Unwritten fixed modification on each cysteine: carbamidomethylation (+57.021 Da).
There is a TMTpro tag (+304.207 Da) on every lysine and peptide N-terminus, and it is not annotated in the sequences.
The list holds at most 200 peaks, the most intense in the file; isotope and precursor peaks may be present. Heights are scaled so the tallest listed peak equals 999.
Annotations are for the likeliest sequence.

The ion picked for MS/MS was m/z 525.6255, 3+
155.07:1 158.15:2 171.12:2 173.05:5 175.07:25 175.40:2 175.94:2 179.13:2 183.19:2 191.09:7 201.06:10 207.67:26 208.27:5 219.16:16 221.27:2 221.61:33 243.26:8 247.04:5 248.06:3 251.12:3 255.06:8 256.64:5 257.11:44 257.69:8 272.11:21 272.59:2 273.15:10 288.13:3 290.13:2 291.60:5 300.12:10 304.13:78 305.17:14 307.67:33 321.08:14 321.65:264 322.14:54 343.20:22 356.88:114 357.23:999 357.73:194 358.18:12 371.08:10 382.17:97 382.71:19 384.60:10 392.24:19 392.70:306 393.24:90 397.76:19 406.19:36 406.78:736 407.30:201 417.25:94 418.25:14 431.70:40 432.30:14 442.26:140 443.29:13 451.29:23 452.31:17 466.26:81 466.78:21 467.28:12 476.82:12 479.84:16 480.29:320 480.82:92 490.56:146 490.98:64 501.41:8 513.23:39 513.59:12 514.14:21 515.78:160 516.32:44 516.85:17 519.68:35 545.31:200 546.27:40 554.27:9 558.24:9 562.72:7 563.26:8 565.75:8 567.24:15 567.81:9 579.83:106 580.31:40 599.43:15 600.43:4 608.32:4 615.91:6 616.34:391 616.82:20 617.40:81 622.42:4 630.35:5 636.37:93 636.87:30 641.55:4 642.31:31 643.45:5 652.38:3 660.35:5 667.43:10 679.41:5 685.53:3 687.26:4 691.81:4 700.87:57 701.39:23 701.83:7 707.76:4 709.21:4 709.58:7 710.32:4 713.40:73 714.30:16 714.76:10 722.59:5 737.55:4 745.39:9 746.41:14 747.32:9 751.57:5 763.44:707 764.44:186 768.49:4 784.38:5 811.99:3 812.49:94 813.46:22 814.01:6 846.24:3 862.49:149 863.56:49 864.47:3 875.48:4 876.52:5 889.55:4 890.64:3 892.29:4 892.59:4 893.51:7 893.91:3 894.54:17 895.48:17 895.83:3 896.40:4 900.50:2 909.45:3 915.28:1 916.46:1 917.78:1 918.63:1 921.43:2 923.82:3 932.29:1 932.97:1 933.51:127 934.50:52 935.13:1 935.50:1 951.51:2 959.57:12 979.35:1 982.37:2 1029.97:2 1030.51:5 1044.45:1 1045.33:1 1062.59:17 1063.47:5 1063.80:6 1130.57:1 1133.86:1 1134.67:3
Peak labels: 175.07 y1 +R, 304.13 y2 +E, 417.25 y3 +L, 545.31 y4 +Q, 616.34 y5 +A, 763.44 y6 +F, 382.17 y6²⁺, 862.49 y7 +V, 431.70 y7²⁺, 933.51 y8 +A, 442.26 b1 +H, 221.61 b1²⁺, 513.23 b2 +A, 257.11 b2²⁺, 642.31 b3 +E, 321.65 b3²⁺, 713.40 b4 +A, 357.23 b4²⁺, 812.49 b5 +V, 406.78 b5²⁺, 480.29 b6²⁺ +F, 515.78 b7²⁺ +A, 579.83 b8²⁺ +Q, 636.37 b9²⁺ +L, 700.87 b10²⁺ +E, 519.68 parent-H2O³⁺, 418.25 y3 iso1, 443.29 b1 iso1, 546.27 y4 iso1, 643.45 b3 iso1, 714.30 b4 iso1, 764.44 y6 iso1, 813.46 b5 iso1, 863.56 y7 iso1, 934.50 y8 iso1
Top hit: HAEAVFAQLER (firm)
Molecular formula: C64[13C]7H112N18[15N]2O20
Monoisotopic mass: 1573.8537 Da
Mass error: +0.6 ppm
Intensity explained: 68%
Bond coverage: 10 of 10
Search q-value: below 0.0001

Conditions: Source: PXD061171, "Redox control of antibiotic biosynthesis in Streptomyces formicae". Sample species: Streptomyces formicae. Sample conditions: material: whole-cell biomass; medium: SFM agar; time: 5 days growth. Peptides were produced with trypsin as the protease. Instrument: Orbitrap Eclipse (fragmentation by CID). Fragment m/z values are accurate only to about 0.5.